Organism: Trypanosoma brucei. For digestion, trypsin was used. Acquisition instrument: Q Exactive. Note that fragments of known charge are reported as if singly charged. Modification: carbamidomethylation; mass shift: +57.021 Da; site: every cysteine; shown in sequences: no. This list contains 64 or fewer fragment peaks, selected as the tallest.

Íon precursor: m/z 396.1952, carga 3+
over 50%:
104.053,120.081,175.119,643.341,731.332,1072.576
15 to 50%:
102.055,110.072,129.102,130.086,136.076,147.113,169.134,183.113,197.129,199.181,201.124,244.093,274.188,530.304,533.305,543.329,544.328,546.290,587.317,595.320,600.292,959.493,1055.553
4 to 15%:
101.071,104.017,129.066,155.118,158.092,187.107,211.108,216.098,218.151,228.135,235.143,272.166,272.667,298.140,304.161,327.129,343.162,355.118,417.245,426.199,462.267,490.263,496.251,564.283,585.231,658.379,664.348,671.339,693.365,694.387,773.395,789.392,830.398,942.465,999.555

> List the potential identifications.
  LNEVMGCHVK 99%

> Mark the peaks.
imm(E) at 102.055, imm(M) at 104.053, imm(H) at 110.072, y1-H2O at 129.102, y1-NH3 at 130.086, y1 at 147.113, b2-NH3 at 211.108, b2 at 228.135, y5 at 600.292, y6 at 731.332, y7 at 830.398

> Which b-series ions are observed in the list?
b2.

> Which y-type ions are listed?
y1, y5, y6 and y7.

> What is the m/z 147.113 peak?
You are looking at y1 at m/z 147.113, which corresponds to the last residue (K), charge 1+.

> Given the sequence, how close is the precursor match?
The m/z should be 396.1951 in theory, so the error is +0.3 ppm.